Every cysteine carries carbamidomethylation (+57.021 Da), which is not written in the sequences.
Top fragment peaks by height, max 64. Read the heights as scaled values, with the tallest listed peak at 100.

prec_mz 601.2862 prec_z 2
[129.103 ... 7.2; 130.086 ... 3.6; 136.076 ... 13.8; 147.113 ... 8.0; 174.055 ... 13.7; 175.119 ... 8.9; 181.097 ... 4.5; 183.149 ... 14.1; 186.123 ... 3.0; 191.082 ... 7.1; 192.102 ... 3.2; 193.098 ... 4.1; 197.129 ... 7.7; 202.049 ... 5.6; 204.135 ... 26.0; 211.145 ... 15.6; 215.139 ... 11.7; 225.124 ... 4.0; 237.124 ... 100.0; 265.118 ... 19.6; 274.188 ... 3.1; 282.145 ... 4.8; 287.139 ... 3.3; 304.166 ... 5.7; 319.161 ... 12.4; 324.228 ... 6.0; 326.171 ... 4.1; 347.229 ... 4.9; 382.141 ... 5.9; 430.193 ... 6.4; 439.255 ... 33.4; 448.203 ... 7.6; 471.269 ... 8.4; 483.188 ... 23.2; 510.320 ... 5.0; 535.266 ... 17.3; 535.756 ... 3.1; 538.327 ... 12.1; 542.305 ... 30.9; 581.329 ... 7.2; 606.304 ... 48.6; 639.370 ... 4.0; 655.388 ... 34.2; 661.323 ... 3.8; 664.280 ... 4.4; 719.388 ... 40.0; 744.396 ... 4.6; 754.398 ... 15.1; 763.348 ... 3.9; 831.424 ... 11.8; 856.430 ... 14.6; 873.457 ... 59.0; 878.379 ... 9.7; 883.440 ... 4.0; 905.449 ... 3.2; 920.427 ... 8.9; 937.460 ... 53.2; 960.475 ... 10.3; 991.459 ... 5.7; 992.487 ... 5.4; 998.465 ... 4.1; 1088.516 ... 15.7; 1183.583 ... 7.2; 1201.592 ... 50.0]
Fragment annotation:
136.076 immonium Y
175.119 y1+
237.124 a2+
265.118 b2+
274.188 y2+
471.269 y4-CH4SO+
483.188 b3+
535.266 y4+
542.305 y5-CH4SO+
606.304 y5+
655.388 y6-CH4SO+
719.388 y6+
763.348 b6-H2O+
873.457 y7-CH4SO+
920.427 y7-NH3+
937.460 y7+
Leading candidate: TYW(diox)LANM(ox)VR (prob. 90%)
Molecular formula: C53H80N14O16S
Cleavages seen: 6 of 8

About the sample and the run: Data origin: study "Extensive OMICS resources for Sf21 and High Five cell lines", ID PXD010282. The study covers Spodoptera frugiperda and Trichoplusia ni. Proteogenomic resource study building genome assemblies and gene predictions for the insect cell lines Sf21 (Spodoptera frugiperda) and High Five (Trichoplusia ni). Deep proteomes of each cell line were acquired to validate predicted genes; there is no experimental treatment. Conditions of this sample: strain: High Five; material: cells; extract: tryptic peptides, high pH reversed-phase prefractionated; method: MaxQuant Andromeda peak list, HCD FTMS. The peptides result from digestion with trypsin. Fragment peaks have been charge-reduced to 1+ wherever their charge could be determined.